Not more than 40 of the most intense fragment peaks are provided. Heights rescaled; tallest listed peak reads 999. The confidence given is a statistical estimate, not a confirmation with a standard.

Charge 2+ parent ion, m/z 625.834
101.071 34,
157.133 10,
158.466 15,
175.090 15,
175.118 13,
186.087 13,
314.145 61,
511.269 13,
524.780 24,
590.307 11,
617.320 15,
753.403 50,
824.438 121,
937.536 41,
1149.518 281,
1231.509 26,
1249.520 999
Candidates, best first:
* ANQLAELAHQR (prob. 99%)
Modified residues: none | Elemental formula: C52H87N19O17 | Monoisotopic mass: 1249.6527 Da | Matched intensity: 23% | Bonds covered: 7 of 10 | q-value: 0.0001 | Stretches of unproven order: E6-L7, A8-Q10
Peaks accounted for: 101.071 is imm Q, 175.118 is y1, 186.087 is b2, 314.145 is b3, 511.269 is y4, 524.780 is y9-NH3²⁺, 590.307 is y10²⁺, 617.320 is prec-NH3²⁺, 753.403 is y6, 824.438 is y7, 937.536 is y8

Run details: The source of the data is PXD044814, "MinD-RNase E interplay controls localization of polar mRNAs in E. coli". Species of origin: Escherichia coli. The study asks which proteins localize E. coli mRNAs to the cell poles. Polar transcripts tagged with MS2 binding sites, or an untagged binding-site control, were expressed in a minicell-producing strain. Proteins bound to MS2-GFP were pulled down from purified minicells with anti-GFP and identified by LC-MS/MS. Proteolytic enzyme: trypsin. Run on Q Exactive Plus. The software merged each recognised isotope cluster into one peak at charge 1.